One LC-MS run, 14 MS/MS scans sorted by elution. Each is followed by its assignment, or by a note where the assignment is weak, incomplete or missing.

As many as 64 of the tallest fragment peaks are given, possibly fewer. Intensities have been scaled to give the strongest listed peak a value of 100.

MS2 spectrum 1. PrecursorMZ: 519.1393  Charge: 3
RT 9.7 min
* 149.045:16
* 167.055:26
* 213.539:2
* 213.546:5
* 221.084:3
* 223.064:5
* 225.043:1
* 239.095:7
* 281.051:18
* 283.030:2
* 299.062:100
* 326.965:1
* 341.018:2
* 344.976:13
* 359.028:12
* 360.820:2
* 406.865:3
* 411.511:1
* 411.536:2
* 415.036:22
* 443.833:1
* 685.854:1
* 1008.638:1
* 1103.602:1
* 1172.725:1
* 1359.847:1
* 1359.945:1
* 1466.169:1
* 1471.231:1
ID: none found
Neutral mass: 1554.396 Da

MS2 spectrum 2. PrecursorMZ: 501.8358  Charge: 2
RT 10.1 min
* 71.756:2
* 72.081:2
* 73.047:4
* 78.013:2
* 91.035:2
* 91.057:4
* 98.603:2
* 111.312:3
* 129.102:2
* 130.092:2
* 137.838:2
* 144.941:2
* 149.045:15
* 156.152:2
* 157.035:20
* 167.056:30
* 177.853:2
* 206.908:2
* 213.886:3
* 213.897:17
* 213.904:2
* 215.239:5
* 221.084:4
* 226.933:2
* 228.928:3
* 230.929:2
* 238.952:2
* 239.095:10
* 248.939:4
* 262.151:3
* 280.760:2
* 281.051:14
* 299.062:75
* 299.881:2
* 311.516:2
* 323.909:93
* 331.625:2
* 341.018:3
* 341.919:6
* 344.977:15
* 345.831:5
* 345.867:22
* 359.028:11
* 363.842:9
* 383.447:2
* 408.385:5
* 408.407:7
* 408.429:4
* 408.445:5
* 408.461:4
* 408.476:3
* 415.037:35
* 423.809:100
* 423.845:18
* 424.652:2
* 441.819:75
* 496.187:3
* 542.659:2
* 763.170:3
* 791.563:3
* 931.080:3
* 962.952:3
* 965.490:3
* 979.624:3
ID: no confident match
Neutral mass: 1001.657 Da

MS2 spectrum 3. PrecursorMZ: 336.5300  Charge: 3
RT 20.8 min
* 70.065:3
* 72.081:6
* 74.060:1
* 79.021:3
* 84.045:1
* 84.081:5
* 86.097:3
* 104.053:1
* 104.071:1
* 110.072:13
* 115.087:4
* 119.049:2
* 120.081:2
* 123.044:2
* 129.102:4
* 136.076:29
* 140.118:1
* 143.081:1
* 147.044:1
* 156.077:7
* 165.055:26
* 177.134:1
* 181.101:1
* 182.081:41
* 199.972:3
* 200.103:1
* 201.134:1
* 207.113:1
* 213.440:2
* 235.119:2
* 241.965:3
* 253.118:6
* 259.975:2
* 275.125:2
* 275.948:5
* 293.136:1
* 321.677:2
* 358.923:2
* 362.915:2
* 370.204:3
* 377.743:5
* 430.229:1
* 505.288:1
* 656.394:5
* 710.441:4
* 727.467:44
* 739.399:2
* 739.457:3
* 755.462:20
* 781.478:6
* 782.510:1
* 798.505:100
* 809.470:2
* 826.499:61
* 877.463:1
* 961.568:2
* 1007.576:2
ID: RAKRSGVAY
Est. probability: 80%
Also possible: something unlisted, 20%
Neutral mass: 1006.568 Da
Labelled peaks: a(8) (798.505), b(8) (826.499), a(7) (727.467), y(1) (182.081), Imm-Y (136.076), b(7) (755.462), y(2) (253.118), Imm-V (72.081), b(6) (656.394), Imm-K-NH3 (84.081), b(8)-NH3 (809.470), p (1007.576)

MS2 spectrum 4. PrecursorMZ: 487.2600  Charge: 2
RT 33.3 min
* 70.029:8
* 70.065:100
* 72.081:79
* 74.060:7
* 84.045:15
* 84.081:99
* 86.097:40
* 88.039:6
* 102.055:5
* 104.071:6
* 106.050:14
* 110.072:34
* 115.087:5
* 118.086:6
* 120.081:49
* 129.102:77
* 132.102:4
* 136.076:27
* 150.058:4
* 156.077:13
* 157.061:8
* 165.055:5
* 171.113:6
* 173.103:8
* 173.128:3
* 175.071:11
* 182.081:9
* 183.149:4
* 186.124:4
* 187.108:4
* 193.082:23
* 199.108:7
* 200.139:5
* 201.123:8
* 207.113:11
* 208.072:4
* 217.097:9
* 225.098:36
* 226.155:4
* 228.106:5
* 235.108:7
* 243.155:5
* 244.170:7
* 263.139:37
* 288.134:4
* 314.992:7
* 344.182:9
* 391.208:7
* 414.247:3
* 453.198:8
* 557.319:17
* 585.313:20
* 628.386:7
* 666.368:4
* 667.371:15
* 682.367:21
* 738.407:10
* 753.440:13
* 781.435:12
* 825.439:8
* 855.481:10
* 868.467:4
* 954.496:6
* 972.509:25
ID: YARPPPVSS
Est. probability: 95%
Also possible: -
Monoisotopic mass: 972.5029 Da; Error: +2.6 ppm; Neutral mass: 972.505 Da
Labelled peaks: Imm-P (70.065), Imm-V (72.081), Imm-Y (136.076), y(2) (193.082), b(6) (682.367), b(5) (585.313), a(5) (557.319), y(1) (106.050), a(7) (753.440), b(7) (781.435), y(2)-H2O (175.071), a(2) (207.113), b(2)-H2O (217.097), b(3) (391.208), b(2) (235.108), y(1)-H2O (88.039), b(8) (868.467)

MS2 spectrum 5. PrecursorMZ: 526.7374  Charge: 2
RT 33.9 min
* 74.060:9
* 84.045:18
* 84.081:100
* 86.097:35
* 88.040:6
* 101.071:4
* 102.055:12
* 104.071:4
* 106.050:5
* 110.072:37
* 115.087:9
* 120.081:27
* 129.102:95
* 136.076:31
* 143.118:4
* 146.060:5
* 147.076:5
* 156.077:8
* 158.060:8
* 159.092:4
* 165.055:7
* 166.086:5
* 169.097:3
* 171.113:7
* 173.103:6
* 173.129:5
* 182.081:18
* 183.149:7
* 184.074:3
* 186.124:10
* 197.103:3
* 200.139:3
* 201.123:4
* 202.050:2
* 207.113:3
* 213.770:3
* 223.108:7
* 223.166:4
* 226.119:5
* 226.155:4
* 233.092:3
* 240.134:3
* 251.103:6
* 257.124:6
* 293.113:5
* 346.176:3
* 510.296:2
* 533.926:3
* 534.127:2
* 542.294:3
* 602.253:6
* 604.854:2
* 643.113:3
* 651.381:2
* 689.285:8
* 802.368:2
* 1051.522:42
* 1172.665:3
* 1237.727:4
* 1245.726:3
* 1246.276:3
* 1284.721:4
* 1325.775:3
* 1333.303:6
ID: YSLSGGGTSSH
Est. probability: 70%
Also possible: something unlisted, 30%
Neutral mass: 1051.460 Da
Labelled peaks: Imm-H (110.072), Imm-L/I (86.097), Imm-Y (136.076), Imm-T (74.060), y(1) (156.077), y(8) (689.285), a(2) (223.108), y(7) (602.253), b(2) (251.103), b(3)-H2O (346.176), b(2)-H2O (233.092), y(9) (802.368)

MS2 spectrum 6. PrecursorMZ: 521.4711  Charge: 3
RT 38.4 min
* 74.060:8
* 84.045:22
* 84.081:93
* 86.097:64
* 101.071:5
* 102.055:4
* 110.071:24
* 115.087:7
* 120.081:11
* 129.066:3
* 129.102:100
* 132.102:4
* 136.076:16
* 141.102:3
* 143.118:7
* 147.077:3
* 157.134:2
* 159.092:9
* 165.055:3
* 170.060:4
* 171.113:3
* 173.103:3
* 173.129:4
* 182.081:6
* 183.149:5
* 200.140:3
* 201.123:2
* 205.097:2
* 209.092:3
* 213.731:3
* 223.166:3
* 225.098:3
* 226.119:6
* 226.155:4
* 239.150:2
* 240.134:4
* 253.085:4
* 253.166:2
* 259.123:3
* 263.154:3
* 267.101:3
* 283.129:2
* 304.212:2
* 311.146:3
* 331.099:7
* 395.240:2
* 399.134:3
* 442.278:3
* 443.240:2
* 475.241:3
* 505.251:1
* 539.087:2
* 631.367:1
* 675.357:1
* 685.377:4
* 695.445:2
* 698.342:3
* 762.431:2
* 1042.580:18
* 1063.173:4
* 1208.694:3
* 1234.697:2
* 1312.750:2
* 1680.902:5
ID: none found
Neutral mass: 1561.391 Da

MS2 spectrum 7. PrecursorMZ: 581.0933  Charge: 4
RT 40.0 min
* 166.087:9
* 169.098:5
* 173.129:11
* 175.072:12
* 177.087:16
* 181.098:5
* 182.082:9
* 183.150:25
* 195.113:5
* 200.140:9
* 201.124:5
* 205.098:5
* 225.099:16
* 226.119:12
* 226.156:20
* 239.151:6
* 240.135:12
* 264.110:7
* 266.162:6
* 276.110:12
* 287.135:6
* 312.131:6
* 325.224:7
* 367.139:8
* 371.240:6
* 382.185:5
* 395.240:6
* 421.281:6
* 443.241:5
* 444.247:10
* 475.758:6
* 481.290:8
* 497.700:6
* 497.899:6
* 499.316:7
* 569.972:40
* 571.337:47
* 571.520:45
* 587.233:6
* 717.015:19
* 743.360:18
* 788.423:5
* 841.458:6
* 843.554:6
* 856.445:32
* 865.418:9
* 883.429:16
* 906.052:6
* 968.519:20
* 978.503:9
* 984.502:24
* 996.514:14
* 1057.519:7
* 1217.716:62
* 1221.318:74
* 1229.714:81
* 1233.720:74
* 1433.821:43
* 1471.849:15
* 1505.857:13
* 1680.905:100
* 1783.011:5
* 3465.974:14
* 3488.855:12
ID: no confident match
Neutral mass: 2320.344 Da

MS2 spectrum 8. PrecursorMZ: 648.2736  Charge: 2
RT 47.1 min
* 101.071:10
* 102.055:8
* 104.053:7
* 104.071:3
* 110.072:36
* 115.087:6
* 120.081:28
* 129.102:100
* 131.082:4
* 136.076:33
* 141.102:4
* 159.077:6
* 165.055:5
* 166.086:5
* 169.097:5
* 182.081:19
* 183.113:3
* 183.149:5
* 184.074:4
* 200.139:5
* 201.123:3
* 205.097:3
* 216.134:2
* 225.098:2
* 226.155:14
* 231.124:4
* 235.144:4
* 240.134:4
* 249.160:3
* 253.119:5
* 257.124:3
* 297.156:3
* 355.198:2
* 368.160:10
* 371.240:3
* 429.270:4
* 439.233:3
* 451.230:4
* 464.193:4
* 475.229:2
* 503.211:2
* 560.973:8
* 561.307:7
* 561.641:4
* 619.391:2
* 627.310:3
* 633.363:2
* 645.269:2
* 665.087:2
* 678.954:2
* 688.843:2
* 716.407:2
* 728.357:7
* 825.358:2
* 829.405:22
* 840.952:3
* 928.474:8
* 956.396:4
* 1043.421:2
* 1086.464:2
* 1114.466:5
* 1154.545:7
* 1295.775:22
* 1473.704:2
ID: SAYERSMMSAY
Est. probability: 85%
Also possible: something unlisted, 15%
Monoisotopic mass: 1294.5322 Da; Error: +0.3 ppm; Neutral mass: 1294.533 Da
Labelled peaks: Imm-Y (136.076), y(1) (182.081), Imm-E (102.055), Imm-M (104.053), b(2) (159.077), y(2) (253.119), b(10) (1114.466), a(2) (131.082), b(8) (956.396), b(7) (825.358), b(9) (1043.421)

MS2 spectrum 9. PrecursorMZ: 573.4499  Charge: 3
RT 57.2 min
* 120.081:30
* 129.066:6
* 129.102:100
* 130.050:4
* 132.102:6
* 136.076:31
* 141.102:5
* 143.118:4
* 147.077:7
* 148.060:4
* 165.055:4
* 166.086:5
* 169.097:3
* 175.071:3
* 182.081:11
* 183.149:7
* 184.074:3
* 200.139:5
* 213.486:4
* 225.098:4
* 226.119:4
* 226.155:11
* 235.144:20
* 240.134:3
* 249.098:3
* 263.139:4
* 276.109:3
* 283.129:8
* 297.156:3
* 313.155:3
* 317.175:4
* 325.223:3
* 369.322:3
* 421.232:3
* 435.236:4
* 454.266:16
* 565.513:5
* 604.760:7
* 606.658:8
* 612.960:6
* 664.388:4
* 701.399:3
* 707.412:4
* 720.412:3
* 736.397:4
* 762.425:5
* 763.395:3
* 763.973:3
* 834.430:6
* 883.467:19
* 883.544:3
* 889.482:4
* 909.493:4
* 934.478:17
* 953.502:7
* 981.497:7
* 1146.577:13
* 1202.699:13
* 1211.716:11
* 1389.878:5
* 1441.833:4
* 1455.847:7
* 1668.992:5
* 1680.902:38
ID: no confident match
Neutral mass: 1717.328 Da

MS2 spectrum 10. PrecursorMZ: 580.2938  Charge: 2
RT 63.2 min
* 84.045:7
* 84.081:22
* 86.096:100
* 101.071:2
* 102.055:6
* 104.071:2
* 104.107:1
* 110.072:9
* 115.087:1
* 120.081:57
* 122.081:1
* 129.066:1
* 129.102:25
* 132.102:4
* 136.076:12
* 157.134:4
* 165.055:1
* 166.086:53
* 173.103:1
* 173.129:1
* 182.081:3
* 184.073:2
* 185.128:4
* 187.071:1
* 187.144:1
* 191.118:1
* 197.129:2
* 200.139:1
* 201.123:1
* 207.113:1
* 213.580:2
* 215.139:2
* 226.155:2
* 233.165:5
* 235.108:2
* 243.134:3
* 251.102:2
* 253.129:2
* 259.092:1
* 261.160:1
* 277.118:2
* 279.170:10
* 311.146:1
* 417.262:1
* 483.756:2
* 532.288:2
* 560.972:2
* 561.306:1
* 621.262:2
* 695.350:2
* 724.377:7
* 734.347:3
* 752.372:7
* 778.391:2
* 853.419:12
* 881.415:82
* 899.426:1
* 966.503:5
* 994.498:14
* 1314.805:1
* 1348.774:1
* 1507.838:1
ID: FIRDYGEIF
Est. probability: 98%
Also possible: -
Monoisotopic mass: 1158.5710 Da; Error: +1.8 ppm; Neutral mass: 1158.573 Da
Labelled peaks: Imm-L/I (86.096), b(7) (881.415), Imm-F (120.081), y(1) (166.086), b(8) (994.498), Imm-Y (136.076), a(7) (853.419), y(2) (279.170), Imm-E-H2O (84.045), b(6) (752.372), a(6) (724.377), Imm-E (102.055), a(8) (966.503), a(2) (233.165), int. EI (243.134), b(5) (695.350), int. EI-CO (215.139), b(4) (532.288), b(2) (261.160), int. GE (187.071), y(7) (899.426), b(3) (417.262)

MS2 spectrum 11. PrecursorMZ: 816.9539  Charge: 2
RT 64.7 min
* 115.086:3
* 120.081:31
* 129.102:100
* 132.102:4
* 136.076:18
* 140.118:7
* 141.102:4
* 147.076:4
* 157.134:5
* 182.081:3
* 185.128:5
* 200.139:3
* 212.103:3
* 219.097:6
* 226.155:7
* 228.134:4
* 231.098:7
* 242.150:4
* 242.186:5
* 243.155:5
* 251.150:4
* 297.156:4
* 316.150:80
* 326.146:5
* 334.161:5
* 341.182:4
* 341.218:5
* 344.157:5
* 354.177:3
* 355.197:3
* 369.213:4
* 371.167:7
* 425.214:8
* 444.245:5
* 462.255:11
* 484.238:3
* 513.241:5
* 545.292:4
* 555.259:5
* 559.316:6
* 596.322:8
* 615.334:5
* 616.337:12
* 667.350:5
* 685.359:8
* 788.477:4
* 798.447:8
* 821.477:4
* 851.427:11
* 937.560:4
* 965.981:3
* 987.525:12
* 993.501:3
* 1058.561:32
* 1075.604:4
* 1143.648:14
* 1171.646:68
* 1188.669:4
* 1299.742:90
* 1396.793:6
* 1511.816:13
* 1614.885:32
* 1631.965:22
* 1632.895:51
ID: unknown
Neutral mass: 1631.893 Da

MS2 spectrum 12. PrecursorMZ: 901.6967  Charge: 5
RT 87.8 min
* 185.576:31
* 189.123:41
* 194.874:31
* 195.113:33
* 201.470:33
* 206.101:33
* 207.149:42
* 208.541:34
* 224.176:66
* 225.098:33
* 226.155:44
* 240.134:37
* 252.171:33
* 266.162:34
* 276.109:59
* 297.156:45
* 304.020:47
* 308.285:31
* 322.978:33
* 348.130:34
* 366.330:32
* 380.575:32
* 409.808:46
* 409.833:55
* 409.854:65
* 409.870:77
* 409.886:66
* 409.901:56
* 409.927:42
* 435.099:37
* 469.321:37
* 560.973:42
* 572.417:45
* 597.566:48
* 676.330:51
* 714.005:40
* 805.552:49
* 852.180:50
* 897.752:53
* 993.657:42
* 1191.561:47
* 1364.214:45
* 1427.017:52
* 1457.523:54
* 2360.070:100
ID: not identified
Neutral mass: 4503.447 Da

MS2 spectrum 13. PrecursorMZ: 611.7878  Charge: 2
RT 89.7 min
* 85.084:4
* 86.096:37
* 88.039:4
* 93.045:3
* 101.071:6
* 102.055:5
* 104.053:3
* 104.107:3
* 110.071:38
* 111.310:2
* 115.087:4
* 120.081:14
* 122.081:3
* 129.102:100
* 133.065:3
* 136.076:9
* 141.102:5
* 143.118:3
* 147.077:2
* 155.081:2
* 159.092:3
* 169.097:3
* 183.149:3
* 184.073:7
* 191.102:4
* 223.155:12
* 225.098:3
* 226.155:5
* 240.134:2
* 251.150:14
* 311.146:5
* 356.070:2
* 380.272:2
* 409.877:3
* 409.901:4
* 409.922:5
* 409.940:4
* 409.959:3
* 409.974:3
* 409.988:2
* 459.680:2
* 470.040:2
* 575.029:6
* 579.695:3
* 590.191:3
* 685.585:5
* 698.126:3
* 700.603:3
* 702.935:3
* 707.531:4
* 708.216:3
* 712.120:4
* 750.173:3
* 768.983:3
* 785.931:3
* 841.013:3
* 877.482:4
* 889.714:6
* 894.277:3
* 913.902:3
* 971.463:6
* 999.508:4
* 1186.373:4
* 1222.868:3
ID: no confident match
Neutral mass: 1221.561 Da

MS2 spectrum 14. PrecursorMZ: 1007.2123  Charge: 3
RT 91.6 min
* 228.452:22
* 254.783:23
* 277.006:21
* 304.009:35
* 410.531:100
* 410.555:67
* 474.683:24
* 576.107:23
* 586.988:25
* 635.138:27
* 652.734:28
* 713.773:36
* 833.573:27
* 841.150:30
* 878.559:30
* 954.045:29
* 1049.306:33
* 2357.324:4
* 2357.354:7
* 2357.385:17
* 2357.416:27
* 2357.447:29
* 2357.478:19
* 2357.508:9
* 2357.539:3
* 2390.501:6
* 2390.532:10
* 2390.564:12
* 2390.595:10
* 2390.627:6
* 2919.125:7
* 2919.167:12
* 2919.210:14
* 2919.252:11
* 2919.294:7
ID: no peptide assigned
Neutral mass: 3018.615 Da

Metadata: The study's record names Homo sapiens and Human immunodeficiency virus 1. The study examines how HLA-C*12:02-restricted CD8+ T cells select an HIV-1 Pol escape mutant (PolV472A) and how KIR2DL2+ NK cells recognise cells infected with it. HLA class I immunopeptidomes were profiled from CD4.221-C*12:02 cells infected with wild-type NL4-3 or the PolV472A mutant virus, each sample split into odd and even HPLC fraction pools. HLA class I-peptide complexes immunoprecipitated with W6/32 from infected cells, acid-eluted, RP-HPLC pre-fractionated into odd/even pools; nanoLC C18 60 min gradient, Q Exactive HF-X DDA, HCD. Recorded for this sample: strain: CD4.221-C*12:02; material: B lymphoblastoid cells; treatment: HIV-1 NL4-3 PolV472A infection; genotype: virus Pol V472A mutant; time: 3 days post infection; extract: HLA class I peptides (W6/32 immunoprecipitation); fraction: even fraction pool. Sample preparation did not include digestion with a protease.